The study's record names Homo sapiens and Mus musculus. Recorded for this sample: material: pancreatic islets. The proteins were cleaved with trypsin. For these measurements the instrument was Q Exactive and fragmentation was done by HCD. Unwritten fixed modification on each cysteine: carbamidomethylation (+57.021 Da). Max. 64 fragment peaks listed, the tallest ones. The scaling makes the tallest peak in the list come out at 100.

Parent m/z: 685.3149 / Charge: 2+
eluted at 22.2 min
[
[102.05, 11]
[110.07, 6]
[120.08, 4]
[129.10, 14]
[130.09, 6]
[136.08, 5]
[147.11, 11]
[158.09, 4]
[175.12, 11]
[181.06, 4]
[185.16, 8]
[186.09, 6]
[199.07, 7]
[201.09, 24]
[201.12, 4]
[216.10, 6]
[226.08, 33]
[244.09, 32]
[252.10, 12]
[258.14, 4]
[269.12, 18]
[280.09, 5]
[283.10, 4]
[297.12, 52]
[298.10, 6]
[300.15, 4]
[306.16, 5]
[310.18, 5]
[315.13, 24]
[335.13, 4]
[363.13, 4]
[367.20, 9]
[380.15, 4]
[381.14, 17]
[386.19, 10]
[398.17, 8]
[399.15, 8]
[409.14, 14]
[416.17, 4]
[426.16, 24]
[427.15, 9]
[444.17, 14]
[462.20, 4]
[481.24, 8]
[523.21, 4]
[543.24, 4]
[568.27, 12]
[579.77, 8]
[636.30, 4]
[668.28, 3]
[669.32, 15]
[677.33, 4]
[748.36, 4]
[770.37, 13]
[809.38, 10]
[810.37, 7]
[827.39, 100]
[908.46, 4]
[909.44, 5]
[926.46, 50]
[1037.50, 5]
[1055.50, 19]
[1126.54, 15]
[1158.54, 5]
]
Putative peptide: ENAEVGTTSNGYK (0.99)
Mods: none; Elemental formula: C56H88N16O24; Mass error: -0.4 ppm; Intensity explained: 73%; Bond coverage: 11 of 12; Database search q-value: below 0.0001; Organism: Homo sapiens; Neutral mass: 1368.615 Da
Marked peaks:
| m/z | ion |
|---|---|
| 102.05 | a1 |
| 129.10 | y1-H2O |
| 130.09 | y1-NH3 |
| 136.08 | Imm-Y |
| 147.11 | y1 |
| 158.09 | int. NA-CO |
| 186.09 | int. NA |
| 201.09 | int. AE |
| 216.10 | a2 |
| 226.08 | b2-H2O |
| 244.09 | b2 |
| 258.14 | int. VGT |
| 297.12 | b3-H2O |
| 300.15 | int. AEV |
| 310.18 | y2 |
| 315.13 | b3 |
| 335.13 | int. NGY |
| 367.20 | y3 |
| 426.16 | b4-H2O |
| 427.15 | b4-NH3 |
| 444.17 | b4 |
| 481.24 | y4 |
| 543.24 | b5 |
| 568.27 | y5 |
| 669.32 | y6 |
| 770.37 | y7 |
| 809.38 | y8-H2O |
| 810.37 | y8-NH3 |
| 827.39 | y8 |
| 926.46 | y9 |
| 1037.50 | y10-H2O |
| 1055.50 | y10 |
| 1126.54 | y11 |